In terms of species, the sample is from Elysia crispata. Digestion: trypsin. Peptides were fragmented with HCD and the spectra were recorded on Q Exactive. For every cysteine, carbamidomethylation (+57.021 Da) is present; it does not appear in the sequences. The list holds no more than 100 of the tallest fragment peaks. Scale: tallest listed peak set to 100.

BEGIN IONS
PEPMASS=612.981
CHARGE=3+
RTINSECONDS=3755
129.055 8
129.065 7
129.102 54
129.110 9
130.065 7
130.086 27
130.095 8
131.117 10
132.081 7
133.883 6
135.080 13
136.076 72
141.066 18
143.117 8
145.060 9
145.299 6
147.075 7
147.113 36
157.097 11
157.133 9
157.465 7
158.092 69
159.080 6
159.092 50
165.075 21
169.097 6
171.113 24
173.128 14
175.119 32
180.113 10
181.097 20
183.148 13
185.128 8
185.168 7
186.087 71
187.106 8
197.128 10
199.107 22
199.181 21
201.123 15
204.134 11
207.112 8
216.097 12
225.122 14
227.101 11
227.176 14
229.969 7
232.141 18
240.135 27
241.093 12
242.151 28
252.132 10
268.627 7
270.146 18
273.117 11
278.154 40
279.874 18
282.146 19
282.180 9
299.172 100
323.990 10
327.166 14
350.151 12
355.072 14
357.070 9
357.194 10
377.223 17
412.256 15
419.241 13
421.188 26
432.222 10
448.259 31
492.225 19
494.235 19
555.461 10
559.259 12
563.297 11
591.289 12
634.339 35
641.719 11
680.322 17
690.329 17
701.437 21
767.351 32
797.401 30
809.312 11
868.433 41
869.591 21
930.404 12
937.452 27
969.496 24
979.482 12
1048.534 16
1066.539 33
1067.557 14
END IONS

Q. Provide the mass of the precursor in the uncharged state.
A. 1835.921 Da, the result of (m/z minus 1.00728) times 3.

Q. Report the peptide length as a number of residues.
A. Number of residues: 17.

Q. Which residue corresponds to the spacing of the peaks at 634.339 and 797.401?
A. The spacing of 163.062 matches tyrosine (Y), whose residue mass is 163.063.

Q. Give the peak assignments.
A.
147.113 y1 +K
278.154 y2 +M
377.223 y3 +V
448.259 y4 +A
634.339 y5 +W
797.401 y6 +Y
868.433 y7 +A
1066.539 y9 +PT
186.087 b2 +NA
299.172 b3 +I
412.256 b4 +L
969.496 b10
129.102 y1-H2O
130.086 y1-NH3
1048.534 y9-H2O
282.146 b3-NH3
158.092 a2
143.117 internal-AV-CO
145.060 internal-SG
157.133 internal-AI-CO
171.113 internal-AV
181.097 internal-PT-H2O
185.128 internal-AI
199.107 internal-PT
199.181 internal-IL-CO
216.097 internal-QS
227.176 internal-IL
242.151 internal-LQ
252.132 internal-PTA-H2O
270.146 internal-PTA
273.117 internal-QSG
350.151 internal-YW
357.194 internal-WAV
421.188 internal-AYW
492.225 internal-AYWA
690.329 internal-PTAYWA
136.076 Y immonium
159.092 W immonium

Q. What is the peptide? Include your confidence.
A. NAILQSGSPTAYWAVMK
Probability: 99%